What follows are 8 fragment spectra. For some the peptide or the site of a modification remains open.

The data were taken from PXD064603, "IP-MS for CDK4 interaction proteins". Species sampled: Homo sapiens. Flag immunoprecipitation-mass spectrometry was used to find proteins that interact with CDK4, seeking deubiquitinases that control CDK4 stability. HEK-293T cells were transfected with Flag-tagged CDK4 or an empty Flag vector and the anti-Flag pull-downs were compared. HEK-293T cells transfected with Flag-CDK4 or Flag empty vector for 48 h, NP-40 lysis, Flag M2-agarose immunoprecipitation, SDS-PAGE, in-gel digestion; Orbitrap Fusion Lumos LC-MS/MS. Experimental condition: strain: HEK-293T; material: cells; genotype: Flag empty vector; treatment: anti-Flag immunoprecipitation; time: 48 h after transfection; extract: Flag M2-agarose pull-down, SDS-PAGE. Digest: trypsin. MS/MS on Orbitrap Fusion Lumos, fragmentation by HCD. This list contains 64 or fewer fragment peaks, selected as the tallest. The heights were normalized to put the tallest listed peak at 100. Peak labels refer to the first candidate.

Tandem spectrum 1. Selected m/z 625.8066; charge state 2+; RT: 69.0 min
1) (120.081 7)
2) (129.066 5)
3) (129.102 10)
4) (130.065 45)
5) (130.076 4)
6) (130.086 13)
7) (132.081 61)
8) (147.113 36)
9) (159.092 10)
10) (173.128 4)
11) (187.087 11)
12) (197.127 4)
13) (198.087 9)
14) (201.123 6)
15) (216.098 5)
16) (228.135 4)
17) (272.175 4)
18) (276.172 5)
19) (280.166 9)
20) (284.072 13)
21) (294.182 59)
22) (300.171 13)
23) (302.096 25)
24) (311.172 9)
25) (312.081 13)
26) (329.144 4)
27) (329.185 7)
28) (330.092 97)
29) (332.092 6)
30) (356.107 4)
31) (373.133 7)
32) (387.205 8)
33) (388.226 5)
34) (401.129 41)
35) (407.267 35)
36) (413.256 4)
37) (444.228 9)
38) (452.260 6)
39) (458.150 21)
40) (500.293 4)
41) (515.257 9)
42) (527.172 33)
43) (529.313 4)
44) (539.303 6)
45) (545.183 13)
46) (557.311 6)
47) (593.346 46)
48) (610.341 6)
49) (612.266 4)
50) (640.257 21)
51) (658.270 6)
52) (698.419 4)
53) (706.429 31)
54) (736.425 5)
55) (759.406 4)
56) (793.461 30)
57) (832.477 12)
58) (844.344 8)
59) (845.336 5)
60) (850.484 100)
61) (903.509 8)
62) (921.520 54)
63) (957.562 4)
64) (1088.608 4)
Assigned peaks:
147.113	y1
294.182	y2
407.267	y3
593.346	y4
706.429	y5
793.461	y6
850.484	y7
921.520	y8
330.092	b2
401.129	b3
458.150	b4
545.183	b5
658.270	b6
844.344	b7
129.102	y1-H2O
130.086	y1-NH3
276.172	y2-H2O
388.226	y6-H2O(2+)
832.477	y7-H2O
903.509	y8-H2O
452.260	y8-H2O(2+)
312.081	b2-H2O
527.172	b5-H2O
640.257	b6-H2O
302.096	a2
373.133	a3
129.066	internal AG
173.128	internal SL-CO
198.087	internal AGS-H2O
201.123	internal SL
216.098	internal AGS
272.175	internal LW-CO
300.171	internal LW
329.185	internal AGSL
387.205	internal SLW
413.256	internal LWL
444.228	internal GSLW
120.081	imm(F)
159.092	imm(W)
ID: C(pyrocam)WAGSLWLFK
ID confidence: likely, 75%
Runners-up: other (long shot, 25%)
Measured neutral mass: 1249.599 Da

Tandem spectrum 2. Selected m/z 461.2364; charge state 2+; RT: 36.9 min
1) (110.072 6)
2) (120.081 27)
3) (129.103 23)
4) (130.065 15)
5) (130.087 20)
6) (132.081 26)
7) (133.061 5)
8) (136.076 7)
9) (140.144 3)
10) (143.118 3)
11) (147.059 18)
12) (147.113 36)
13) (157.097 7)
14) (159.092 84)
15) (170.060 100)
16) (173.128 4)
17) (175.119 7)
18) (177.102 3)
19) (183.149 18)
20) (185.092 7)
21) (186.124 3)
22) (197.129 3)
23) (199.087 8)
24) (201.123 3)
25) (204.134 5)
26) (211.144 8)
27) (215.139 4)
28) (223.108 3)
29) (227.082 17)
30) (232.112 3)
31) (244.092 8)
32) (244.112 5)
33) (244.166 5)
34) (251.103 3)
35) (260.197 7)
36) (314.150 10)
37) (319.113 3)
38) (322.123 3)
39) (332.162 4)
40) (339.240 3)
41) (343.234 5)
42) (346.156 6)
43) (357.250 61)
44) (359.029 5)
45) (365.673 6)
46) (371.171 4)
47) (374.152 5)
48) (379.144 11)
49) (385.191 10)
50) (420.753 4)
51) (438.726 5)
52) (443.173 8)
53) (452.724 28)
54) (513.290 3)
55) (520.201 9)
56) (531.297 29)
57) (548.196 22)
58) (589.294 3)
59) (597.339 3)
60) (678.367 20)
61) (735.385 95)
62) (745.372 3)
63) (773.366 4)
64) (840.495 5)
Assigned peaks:
147.113	y1
260.197	y2
357.250	y3
531.297	y4
678.367	y5
735.385	y6
244.112	b2
129.103	y1-H2O
130.087	y1-NH3
339.240	y3-H2O
513.290	y4-H2O
452.724	precursor-NH3(2+)
183.149	internal PI-CO
211.144	internal PI
322.123	internal FC(pam)
379.144	internal GFC(pam)
385.191	internal C(pam)PI
120.081	imm(F)
159.092	imm(W)
ID: WGFC(pam)PIK
ID confidence: very likely, 90%
PTMs: propionamide on C4
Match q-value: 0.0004
Protein: C-type mannose receptor 2 (MRC2, Q9UBG0)
Measured neutral mass: 920.458 Da

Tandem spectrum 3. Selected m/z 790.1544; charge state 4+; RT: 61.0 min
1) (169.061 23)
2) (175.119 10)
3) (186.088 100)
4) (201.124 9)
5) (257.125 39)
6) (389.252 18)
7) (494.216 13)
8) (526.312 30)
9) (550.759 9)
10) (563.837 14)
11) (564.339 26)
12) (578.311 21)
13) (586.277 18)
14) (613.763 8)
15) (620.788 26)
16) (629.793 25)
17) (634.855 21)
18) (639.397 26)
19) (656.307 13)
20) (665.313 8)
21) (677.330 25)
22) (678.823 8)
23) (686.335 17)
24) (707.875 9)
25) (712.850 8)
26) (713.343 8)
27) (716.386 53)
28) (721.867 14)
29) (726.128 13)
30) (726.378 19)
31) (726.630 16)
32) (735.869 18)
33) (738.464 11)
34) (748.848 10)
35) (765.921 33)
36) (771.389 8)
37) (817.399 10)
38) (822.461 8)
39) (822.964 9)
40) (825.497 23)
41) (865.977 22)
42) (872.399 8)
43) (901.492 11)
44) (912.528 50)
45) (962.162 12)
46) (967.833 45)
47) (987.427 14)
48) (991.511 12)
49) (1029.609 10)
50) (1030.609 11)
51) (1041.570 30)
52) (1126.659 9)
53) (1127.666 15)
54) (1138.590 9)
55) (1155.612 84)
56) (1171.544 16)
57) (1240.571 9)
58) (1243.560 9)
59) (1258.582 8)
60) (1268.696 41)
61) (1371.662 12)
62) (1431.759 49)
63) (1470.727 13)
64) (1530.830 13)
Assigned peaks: no assignments
ID: not identified
Measured neutral mass: 3156.588 Da

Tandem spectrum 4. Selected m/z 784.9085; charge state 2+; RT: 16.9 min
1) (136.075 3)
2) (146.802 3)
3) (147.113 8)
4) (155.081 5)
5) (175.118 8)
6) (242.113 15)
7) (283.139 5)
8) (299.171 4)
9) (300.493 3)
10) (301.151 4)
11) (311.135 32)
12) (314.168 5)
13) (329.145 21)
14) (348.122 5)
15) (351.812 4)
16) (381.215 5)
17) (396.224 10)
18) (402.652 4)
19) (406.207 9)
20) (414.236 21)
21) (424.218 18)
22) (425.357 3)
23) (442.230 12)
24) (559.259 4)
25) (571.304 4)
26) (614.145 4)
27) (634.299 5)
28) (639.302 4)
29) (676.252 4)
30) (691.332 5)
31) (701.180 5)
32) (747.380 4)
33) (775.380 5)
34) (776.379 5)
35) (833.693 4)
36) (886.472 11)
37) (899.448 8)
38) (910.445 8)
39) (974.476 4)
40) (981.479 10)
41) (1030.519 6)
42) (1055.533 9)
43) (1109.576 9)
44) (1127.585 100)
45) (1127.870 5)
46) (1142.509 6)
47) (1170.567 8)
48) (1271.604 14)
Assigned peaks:
147.113	y1
381.215	y3
886.472	y8
1030.519	y10
1127.585	y11
155.081	b2
242.113	b3
329.145	b4
442.230	b5
974.476	b11
1109.576	y11-H2O
311.135	b4-H2O
424.218	b5-H2O
301.151	a4
414.236	a5
136.075	imm(Y)
ID: PGSSIPGSPGHTIYAK
ID confidence: near certain, 99%
PTMs: none
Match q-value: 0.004
Protein: Actin-binding LIM protein 1 (ABLIM1, O14639)
Measured neutral mass: 1567.802 Da

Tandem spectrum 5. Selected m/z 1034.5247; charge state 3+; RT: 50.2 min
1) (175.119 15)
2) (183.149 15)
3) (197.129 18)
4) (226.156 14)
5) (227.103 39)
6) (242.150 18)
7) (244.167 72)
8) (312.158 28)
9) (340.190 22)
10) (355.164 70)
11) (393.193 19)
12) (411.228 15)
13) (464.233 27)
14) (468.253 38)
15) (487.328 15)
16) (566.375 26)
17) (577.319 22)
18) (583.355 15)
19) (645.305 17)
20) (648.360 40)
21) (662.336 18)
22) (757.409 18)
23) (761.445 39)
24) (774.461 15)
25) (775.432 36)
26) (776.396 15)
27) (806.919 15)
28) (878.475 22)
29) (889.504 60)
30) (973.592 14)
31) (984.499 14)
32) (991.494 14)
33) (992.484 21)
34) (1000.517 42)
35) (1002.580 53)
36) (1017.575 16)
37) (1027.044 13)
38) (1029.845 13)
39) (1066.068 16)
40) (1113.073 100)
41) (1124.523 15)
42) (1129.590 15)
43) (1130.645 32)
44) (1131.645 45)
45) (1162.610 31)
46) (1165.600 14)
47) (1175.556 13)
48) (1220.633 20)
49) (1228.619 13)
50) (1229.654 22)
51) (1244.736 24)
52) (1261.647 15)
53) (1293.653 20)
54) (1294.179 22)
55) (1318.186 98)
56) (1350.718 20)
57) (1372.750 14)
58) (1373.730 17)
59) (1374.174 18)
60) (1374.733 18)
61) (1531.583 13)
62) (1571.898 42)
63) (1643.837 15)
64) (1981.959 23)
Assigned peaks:
175.119	y1
393.193	y3
464.233	y4
577.319	y5
648.360	y6
761.445	y7
889.504	y8
1002.580	y9
1130.645	y10
1372.750	y12
1129.590	y20(2+)
1293.653	y23(2+)
645.305	b6
1000.517	b9
806.919	y14-H2O(2+)
1220.633	y22-NH3(2+)
ID: VSSELEQARPQ(deam)TSGEEELQLQLALAMSR
ID confidence: long shot, 35%
Runners-up: VSSELEQARPQTSGEEELQLQLALAMSR via the M+1 peak (long shot, 30%); VSSELEQARPQTSGEEELQ(deam)LQLALAMSR (long shot, 30%)
Protein: Epsin-2 (EPN2, O95208)
Measured neutral mass: 3100.552 Da

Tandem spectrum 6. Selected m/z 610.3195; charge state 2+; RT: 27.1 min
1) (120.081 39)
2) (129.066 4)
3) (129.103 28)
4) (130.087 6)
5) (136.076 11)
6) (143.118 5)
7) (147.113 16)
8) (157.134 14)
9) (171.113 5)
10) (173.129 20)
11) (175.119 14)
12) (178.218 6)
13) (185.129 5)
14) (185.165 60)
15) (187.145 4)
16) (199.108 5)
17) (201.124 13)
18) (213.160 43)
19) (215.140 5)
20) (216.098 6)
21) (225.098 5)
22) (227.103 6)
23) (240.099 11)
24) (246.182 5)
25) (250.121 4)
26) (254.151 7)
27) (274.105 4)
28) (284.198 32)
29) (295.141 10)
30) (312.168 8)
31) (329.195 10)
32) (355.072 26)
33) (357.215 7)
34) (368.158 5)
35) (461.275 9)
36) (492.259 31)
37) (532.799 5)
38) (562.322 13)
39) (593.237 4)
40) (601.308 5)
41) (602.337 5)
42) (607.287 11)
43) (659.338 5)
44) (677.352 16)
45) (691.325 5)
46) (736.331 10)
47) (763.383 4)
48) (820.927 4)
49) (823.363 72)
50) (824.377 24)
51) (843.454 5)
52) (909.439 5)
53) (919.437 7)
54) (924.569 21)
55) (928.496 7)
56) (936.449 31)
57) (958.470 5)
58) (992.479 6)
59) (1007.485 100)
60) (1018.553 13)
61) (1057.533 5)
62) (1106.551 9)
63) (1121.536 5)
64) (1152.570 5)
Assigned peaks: no assignments
ID: unidentified
Measured neutral mass: 1218.624 Da

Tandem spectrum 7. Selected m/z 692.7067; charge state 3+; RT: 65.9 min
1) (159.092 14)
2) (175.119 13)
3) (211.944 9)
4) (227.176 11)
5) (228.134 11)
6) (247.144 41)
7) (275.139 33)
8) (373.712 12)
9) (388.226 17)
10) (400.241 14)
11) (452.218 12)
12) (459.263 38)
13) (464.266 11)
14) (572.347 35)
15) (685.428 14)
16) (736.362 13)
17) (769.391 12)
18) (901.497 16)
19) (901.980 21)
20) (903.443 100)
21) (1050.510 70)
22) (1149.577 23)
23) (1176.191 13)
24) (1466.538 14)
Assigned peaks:
903.443	y8
452.218	y8(2+)
1050.510	y9
1149.577	y10
901.497	y16(2+)
275.139	b2
388.226	b3
459.263	b4
572.347	b5
685.428	b6
247.144	a2
227.176	internal LI
228.134	internal IN
ID: (+26)-TFLALINQVFPAEEDSKK
ID confidence: toss-up, 40%
Runners-up: other (toss-up, 60%)
Measured neutral mass: 2075.098 Da

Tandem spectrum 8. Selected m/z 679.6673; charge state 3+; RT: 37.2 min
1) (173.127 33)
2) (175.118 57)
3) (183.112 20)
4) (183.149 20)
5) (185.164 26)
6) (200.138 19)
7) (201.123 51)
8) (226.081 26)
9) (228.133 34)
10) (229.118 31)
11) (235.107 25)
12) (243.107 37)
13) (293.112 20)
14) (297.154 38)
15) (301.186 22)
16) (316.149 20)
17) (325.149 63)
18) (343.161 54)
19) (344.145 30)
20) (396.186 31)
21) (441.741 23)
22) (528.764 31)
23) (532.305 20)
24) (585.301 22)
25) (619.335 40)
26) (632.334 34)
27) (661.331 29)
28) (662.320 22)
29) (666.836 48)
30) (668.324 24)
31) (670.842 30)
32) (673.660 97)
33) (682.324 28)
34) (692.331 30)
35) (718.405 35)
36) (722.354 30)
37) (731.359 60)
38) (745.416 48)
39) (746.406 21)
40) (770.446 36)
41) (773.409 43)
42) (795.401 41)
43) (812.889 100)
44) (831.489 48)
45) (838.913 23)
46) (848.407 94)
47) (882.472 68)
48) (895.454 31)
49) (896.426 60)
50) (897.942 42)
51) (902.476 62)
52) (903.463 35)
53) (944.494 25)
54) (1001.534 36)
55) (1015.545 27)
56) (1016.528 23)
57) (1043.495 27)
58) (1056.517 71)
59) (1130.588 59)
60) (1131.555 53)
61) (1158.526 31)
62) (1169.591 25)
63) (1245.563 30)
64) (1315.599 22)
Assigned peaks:
175.118	y1
632.334	y5
745.416	y6
882.472	y7
441.741	y7(2+)
1056.517	y8
528.764	y8(2+)
585.301	y9(2+)
666.836	y10(2+)
731.359	y11(2+)
812.889	y12(2+)
848.407	y13(2+)
897.942	y14(2+)
243.107	b2
722.354	y11-H2O(2+)
226.081	b2-NH3
325.149	b3-NH3
396.186	b4-NH3
673.660	precursor-H2O(3+)
200.138	internal AK
235.107	internal AY
293.112	internal YE
ID: QNVAYEYLC(pam)HLEEAKR
ID confidence: very likely, 90%
PTMs: propionamide on C9
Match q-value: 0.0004
Protein: Ras GTPase-activating-like protein IQGAP1 (IQGAP1, P46940)
Measured neutral mass: 2035.980 Da